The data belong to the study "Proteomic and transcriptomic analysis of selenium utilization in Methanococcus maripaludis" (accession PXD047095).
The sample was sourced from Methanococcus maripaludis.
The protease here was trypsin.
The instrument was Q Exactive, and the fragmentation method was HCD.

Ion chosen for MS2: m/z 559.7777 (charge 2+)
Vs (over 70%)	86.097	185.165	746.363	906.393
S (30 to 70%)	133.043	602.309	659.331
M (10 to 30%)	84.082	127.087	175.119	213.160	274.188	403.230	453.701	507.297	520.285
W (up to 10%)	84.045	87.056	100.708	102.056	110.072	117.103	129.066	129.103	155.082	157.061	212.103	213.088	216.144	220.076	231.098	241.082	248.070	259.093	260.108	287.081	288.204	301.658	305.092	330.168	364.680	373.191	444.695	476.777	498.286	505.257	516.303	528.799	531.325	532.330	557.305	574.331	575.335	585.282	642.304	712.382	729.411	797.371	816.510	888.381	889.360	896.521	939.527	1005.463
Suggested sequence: IVC(cam)SGPGC(cam)LR
Est. probability: 0.99
PTMs: carbamidomethylation on C3 and carbamidomethylation on C8 | Calculated monoisotopic mass: 1117.5372 Da | Backbone bonds with an ion: 8 of 9 | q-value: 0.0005 | Precursor neutral mass: 1117.541 Da
Labelled peaks:
immonium L/I: 86.097
int. GP-CO: 127.087
immonium C(cam): 133.043
int. GP: 155.082
y1: 175.119
a2: 185.165
int. GPG: 212.103
b2: 213.160
int. C(cam)S-CO: 220.076
int. C(cam)S: 248.070
int. VC(cam): 260.108
int. C(cam)SG-H2O: 287.081
y2: 288.204
y5++: 301.658
int. C(cam)SG: 305.092
y6++: 330.168
y7-H2O++: 364.680
b3: 373.191
y8-H2O++: 444.695
y8++: 453.701
y4: 505.257
y5-NH3: 585.282
y5: 602.309
y6-NH3: 642.304
y6: 659.331
y7: 746.363
y8-H2O: 888.381
y8-NH3: 889.360
y8: 906.393
y9: 1005.463